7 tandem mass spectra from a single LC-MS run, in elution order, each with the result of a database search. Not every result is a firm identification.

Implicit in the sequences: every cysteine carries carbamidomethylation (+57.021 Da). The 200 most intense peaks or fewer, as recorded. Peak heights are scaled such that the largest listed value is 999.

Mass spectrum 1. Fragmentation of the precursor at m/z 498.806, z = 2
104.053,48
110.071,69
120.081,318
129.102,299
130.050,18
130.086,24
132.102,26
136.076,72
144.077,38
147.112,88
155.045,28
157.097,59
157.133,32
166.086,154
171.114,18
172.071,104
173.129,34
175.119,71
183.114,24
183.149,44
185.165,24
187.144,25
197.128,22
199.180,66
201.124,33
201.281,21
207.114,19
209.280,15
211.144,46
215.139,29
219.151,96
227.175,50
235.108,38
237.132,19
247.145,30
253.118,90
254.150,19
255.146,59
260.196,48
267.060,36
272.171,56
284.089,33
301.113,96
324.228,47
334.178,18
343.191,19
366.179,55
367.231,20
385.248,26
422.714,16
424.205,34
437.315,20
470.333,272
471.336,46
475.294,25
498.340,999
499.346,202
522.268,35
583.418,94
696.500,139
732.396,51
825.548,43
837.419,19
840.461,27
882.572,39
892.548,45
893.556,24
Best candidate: NGELLPILK
Confidence in the match: very strong, 99%
Elemental formula: C46H81N11O13
Calculated mass: 995.6015 Da
Share of listed intensity explained: 30%
Peptide ends: one end was not made by the enzyme
Peak labels: y1-H2O = 129.10; y1-NH3 = 130.09; a2 = 144.08; y1 = 147.11; b2-NH3 = 155.05; b2 = 172.07; y2 = 260.20; b3-NH3 = 284.09; b3 = 301.11; int(LLP) = 324.23; y4 = 470.33; y4 iso1 = 471.34; y5 = 583.42; y6 = 696.50; y7 = 825.55; y8 = 882.57

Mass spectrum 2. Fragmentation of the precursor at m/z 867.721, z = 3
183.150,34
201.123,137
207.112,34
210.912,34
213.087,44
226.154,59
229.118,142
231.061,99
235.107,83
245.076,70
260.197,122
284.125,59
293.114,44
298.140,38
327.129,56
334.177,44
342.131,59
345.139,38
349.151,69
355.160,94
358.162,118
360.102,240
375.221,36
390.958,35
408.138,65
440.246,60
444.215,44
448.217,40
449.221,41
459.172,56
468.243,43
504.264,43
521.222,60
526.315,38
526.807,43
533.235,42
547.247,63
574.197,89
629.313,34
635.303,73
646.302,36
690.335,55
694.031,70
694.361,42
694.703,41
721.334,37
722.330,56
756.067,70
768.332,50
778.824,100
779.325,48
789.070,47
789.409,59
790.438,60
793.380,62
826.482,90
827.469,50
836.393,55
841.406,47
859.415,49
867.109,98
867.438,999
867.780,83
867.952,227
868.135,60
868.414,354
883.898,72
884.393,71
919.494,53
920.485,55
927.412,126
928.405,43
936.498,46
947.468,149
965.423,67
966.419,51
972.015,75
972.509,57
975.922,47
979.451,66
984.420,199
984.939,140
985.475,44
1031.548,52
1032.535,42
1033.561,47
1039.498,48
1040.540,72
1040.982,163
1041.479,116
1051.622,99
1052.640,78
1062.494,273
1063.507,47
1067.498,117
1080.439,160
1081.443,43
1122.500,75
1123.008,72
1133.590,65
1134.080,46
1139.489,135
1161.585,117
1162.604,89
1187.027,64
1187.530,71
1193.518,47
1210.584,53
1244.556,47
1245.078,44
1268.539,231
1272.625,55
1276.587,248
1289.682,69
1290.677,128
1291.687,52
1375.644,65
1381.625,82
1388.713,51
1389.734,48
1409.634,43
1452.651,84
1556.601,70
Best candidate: LDEYLNSPLPDEIDENSMEDIK, carrying a sodium ion in place of a proton (+21.982 Da) at an undetermined site
Confidence in the match: strong, 90%
Peak labels: a2 = 201.12; b2 = 229.12; y2 = 260.20; b3 = 358.16; y3 = 375.22; int(DEY) = 408.14; y4 = 504.26; b4 = 521.22; y5 = 635.30; y6 = 722.33; y13++ = 778.82; y13++ iso1 = 779.33; y7 = 836.39; y15++ = 883.90; y15++ iso1 = 884.39; y16++ = 927.41; y8 = 965.42; y8 iso1 = 966.42; y17-NH3++ = 975.92; y17++ = 984.42; y18++ = 1040.98; y18++ iso1 = 1041.48; y9 = 1080.44; y9 iso1 = 1081.44; y19++ = 1122.50; y19++ iso1 = 1123.01; y20++ = 1187.03; y20++ iso1 = 1187.53; y10 = 1193.52; y21++ = 1244.56

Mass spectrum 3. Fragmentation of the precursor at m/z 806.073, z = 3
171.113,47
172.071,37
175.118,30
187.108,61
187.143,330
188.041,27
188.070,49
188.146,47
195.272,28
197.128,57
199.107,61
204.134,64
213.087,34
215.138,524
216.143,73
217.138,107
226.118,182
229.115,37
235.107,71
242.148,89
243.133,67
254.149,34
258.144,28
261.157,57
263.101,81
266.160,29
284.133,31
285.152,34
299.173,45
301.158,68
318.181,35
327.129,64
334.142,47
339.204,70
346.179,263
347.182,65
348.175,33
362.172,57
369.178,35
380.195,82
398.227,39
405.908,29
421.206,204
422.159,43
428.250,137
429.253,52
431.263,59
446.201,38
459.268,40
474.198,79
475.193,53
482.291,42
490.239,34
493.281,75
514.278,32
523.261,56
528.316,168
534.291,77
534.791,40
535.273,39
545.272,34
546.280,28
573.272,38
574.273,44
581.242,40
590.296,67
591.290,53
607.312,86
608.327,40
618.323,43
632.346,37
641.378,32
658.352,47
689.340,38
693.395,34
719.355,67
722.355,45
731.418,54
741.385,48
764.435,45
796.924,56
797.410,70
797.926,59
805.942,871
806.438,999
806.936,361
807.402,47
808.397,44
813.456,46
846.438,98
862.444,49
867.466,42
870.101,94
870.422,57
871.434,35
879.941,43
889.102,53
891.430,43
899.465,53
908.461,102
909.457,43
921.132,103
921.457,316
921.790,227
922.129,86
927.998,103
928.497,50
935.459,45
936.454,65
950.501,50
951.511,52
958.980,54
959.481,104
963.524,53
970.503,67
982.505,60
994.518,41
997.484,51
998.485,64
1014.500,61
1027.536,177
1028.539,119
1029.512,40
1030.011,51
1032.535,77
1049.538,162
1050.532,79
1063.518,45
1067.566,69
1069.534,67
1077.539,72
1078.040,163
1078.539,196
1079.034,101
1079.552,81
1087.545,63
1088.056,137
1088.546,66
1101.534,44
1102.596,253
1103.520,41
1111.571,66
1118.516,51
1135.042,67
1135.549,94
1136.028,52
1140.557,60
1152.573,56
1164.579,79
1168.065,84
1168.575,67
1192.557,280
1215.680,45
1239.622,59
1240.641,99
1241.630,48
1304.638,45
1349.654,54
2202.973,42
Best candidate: IEGSITGPSVEVGTPDVDIPGLGGK and a sodium ion in place of a proton (+21.982 Da), position not fixed by the fragments
Confidence in the match: weak, 40%
Peak labels: y2-NH3 = 187.11; y2 = 204.13; a2 = 215.14; a2 iso1 = 216.14; b2 = 243.13; int(GSI) = 258.14; y3 = 261.16; b4-H2O = 369.18; y9++ = 428.25; y5 = 431.26; y6 = 528.32; y11++ = 534.29; y11++ iso1 = 534.79; b7 = 658.35; y18++ = 879.94; y19-H2O++ = 899.47; y19++ = 908.46; y20++ = 958.98; y20++ iso1 = 959.48; y10 = 970.50; y11 = 1067.57; y23++ = 1087.55; y23++ iso1 = 1088.06; b14 = 1349.65

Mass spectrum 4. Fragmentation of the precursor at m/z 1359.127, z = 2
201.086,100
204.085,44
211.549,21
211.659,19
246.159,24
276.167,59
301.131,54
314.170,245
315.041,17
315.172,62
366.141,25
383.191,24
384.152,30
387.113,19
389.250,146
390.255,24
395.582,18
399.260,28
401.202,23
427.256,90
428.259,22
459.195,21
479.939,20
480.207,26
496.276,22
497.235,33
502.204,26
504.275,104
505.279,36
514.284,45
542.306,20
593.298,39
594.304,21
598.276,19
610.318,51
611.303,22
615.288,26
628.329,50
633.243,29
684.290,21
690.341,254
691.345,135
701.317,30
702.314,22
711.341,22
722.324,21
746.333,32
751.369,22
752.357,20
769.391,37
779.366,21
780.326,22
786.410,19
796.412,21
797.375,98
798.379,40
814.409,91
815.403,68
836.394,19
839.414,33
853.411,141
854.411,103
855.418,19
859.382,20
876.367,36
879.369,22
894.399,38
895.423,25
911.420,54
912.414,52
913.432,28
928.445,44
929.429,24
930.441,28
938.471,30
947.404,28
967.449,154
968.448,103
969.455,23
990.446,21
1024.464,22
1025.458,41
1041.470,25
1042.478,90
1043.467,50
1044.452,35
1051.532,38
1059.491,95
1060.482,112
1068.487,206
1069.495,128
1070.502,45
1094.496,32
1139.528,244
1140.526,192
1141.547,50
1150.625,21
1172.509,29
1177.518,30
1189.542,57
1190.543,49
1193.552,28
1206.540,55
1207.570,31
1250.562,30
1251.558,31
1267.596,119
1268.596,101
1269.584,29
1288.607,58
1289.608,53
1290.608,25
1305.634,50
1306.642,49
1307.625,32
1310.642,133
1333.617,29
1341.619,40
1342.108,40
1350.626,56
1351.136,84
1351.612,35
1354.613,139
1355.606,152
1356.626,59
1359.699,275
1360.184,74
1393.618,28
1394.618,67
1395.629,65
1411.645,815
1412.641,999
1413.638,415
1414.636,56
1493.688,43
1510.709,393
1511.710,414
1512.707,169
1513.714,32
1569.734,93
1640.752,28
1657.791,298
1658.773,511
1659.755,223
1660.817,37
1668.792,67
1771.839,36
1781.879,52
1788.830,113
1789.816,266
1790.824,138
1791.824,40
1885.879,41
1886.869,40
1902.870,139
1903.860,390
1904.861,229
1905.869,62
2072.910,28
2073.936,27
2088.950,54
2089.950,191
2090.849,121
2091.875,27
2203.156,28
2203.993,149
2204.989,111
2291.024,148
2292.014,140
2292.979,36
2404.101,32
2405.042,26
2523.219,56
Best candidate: AEILSNWN(deam)MFVGSQATNYGEDLTR
Confidence in the match: very weak, 35%
Alternative assignments: AEILSNWNMFVGSQ(deam)ATNYGEDLTR, very weak, 25%
Peak labels (top candidate): b2 = 201.09; y2 = 276.17; int(NW) = 301.13; b3 = 314.17; b3 iso1 = 315.17; y3 = 389.25; y3 iso1 = 390.26; a4 = 399.26; b4 = 427.26; b4 iso1 = 428.26; b5-H2O = 496.28; y4 = 504.28; y4 iso1 = 505.28; b5 = 514.28; b6-H2O = 610.32; b6-NH3 = 611.30; b6 = 628.33; y6 = 690.34; y6 iso1 = 691.35; a7 = 786.41; b7-H2O = 796.41; b7-NH3 = 797.38; b7-NH3 iso1 = 798.38; b7 = 814.41; y7-NH3 = 836.39; y7 = 853.41; y7 iso1 = 854.41; y7 iso2 = 855.42; b8-H2O = 911.42; b8 = 929.43; b8 iso1 = 930.44; y8 = 967.45; y8 iso1 = 968.45; y8 iso2 = 969.46; b9-H2O = 1042.48; b9-NH3 = 1043.47; b9 = 1060.48; y9 = 1068.49; y9 iso1 = 1069.50; y9 iso2 = 1070.50; y10 = 1139.53; y10 iso1 = 1140.53; b10-H2O = 1189.54; b10-H2O iso1 = 1190.54; y21-H2O++ = 1193.55; b10 = 1207.57; y11-NH3 = 1250.56; y11-NH3 iso1 = 1251.56; y11 = 1267.60; y11 iso1 = 1268.60; b11-H2O = 1288.61; b11-H2O iso1 = 1289.61; b11-H2O iso2 = 1290.61; p-NH3++ = 1350.63; p-NH3++ iso1 = 1351.14; y12 = 1354.61; y12 iso1 = 1355.61; y13-H2O = 1393.62; y13-NH3 = 1394.62; y13-NH3 iso1 = 1395.63; y13 = 1411.65; y13 iso1 = 1412.64; y13 iso2 = 1413.64; y13 iso3 = 1414.64; y14-NH3 = 1493.69; y14 = 1510.71; y14 iso1 = 1511.71; y14 iso2 = 1512.71; y14 iso3 = 1513.71; y15-NH3 = 1640.75; y15 = 1657.79; y16 = 1788.83; y17 = 1903.86; y17 iso1 = 1904.86; y17 iso2 = 1905.87; y18-NH3 = 2072.91; y18 = 2089.95; y19 = 2203.99; y19 iso1 = 2204.99; y20 = 2291.02; y20 iso1 = 2292.01; y21 = 2404.10

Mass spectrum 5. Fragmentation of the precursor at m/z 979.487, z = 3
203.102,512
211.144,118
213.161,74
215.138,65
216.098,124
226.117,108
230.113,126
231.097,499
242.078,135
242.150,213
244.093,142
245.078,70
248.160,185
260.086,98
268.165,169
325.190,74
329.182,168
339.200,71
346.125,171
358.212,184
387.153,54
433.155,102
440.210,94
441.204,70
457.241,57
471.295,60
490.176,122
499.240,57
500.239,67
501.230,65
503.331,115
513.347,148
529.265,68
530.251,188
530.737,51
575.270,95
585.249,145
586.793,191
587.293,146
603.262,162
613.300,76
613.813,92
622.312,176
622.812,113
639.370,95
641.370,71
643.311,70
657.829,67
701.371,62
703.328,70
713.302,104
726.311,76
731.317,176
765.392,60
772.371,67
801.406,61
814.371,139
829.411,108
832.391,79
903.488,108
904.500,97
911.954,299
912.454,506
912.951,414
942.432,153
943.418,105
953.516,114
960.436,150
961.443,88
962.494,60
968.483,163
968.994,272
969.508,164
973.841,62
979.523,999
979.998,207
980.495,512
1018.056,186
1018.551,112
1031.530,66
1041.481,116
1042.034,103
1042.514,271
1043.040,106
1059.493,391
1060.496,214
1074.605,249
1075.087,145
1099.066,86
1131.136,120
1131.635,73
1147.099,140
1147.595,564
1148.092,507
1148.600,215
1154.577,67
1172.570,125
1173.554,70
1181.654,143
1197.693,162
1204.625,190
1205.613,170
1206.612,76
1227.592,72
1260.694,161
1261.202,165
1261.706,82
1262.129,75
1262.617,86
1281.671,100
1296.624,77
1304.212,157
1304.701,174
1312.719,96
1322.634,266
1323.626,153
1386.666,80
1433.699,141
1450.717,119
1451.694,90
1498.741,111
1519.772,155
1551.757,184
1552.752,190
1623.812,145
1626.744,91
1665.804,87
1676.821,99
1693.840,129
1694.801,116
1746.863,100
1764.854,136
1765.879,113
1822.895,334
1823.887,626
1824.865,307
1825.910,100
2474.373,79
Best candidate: ATLQDNPLFLPVEDTSYQ(deam)WVDSLKR
Confidence in the match: weak, 60%
Peak labels: b3-H2O = 268.17; int(NPL) = 325.19; int(EDT) = 346.13; int(PLF) = 358.21; int(EDTS) = 433.16; int(PLFL) = 471.30; y4 = 503.33; b5 = 529.27; b6 = 643.31; y13++ = 814.37; y7 = 903.49; y15++ = 912.45; y15++ iso1 = 912.95; y16++ = 968.99; p-NH3+++ = 973.84; y17++ = 1042.51; y18++ = 1099.07; y19++ = 1147.60; y19++ iso1 = 1148.09; y19++ iso2 = 1148.60; y20++ = 1204.63; y21++ = 1262.13; y12 = 1498.74; y15 = 1823.89

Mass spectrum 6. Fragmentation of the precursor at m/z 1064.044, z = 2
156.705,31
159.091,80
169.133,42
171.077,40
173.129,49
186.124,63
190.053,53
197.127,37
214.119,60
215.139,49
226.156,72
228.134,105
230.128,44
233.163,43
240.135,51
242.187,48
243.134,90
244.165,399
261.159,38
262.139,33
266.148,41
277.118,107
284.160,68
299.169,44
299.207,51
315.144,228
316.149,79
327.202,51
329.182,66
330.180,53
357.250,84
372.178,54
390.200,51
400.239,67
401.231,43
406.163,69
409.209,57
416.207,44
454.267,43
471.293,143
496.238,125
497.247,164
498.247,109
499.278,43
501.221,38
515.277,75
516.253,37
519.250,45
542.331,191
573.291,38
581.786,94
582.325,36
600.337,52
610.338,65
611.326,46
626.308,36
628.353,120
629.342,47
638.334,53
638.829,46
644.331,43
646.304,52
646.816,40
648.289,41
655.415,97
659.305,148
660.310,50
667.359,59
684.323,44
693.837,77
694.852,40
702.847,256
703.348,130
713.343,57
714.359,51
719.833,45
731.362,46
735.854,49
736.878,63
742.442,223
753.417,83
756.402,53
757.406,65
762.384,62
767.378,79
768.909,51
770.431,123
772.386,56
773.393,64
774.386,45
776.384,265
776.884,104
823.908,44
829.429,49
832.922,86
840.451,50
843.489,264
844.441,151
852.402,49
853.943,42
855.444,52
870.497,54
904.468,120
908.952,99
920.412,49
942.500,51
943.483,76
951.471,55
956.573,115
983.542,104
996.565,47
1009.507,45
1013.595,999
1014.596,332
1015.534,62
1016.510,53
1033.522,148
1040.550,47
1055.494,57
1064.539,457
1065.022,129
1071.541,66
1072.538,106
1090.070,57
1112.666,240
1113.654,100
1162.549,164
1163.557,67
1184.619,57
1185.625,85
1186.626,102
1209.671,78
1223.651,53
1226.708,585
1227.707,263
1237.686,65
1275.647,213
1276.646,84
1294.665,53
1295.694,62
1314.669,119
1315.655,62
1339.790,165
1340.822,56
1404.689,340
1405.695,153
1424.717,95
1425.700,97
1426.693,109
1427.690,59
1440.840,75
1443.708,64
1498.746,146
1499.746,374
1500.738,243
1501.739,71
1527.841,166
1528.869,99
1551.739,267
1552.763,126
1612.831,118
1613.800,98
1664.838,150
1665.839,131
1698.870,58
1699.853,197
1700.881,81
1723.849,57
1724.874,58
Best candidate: WAGLSIGQEIEVALYSFDK at M+1
Confidence in the match: very strong, 98%
Elemental formula: C99H148N22O30
Calculated mass: 2125.0732 Da
Share of listed intensity explained: 20%
Peak labels: Imm-W = 159.09; a2 = 230.13; y2 = 262.14; b3 = 315.14; b3 iso1 = 316.15; y3 = 409.21; y4 = 496.24; b5-H2O = 497.25; b5-H2O iso1 = 498.25; b6-H2O = 610.34; b6 = 628.35; y5 = 659.31; y5 iso1 = 660.31; b7-H2O = 667.36; y6 = 772.39; y6 iso1 = 773.39; y8 = 942.50; y9 = 1071.54; y9 iso1 = 1072.54; y10 = 1184.62; y10 iso1 = 1185.63; y10 iso2 = 1186.63; y12-NH3 = 1424.72; y13 = 1498.75; y13 iso1 = 1499.75; y13 iso2 = 1500.74; y13 iso3 = 1501.74; b15-H2O = 1612.83; b15-NH3 = 1613.80; y15 = 1698.87; b16-H2O = 1699.85; b16-NH3 = 1700.88

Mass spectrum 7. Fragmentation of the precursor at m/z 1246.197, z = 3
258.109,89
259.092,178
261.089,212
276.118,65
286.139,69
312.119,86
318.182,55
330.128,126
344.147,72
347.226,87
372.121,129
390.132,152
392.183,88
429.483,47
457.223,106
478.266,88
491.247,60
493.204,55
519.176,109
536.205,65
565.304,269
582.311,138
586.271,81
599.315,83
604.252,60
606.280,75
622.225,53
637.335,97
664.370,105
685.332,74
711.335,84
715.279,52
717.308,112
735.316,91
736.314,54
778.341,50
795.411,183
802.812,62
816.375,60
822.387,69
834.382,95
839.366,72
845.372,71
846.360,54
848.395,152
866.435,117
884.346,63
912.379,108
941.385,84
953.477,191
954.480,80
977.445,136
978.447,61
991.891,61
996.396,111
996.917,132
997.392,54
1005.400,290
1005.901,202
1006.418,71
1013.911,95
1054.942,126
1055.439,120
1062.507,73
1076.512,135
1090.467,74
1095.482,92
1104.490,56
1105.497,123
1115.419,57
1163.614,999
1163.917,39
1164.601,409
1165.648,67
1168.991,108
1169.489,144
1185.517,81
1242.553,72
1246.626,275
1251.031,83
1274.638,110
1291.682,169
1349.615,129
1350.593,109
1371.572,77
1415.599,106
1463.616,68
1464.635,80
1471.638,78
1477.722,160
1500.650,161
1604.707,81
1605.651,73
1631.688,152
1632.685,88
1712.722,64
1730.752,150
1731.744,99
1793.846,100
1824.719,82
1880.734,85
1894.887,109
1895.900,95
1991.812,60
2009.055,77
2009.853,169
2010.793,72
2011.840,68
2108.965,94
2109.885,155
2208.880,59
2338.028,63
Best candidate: ELYSFAQEHLMDDDEGEVVEYVDDLLEM(ox)EEAG at M+1
Confidence in the match: strong, 90%
Elemental formula: C160H235N35O64S2
Calculated mass: 3734.5652 Da
Share of listed intensity explained: 18%
Peak labels: y3-H2O = 258.11; y3 = 276.12; b6 = 711.34; b15++ = 912.38; b17-H2O++ = 996.40; b17++ = 1005.40; b17++ iso1 = 1005.90; b18++ = 1054.94; b18++ iso1 = 1055.44; b19-H2O++ = 1095.48; b19++ = 1104.49; b9 = 1105.50; b20++ = 1168.99; b20++ iso1 = 1169.49; b11 = 1349.62; b12 = 1464.64; b25++ = 1471.64; b29++ = 1730.75; b16 = 1880.73; b17-H2O = 1991.81

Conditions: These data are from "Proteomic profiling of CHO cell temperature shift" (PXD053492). The sample was obtained from Cricetulus griseus. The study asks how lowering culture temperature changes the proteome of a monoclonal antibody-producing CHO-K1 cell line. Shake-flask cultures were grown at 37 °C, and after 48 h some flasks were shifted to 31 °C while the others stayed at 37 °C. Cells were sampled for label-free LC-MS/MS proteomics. Recorded for this sample: strain: CHO-K1 (monoclonal antibody producing); material: cells; medium: SFM-II; treatment: temperature shift to 31 °C. The peptides come from proteins digested with trypsin. Spectra from Orbitrap Eclipse, fragmentation method HCD.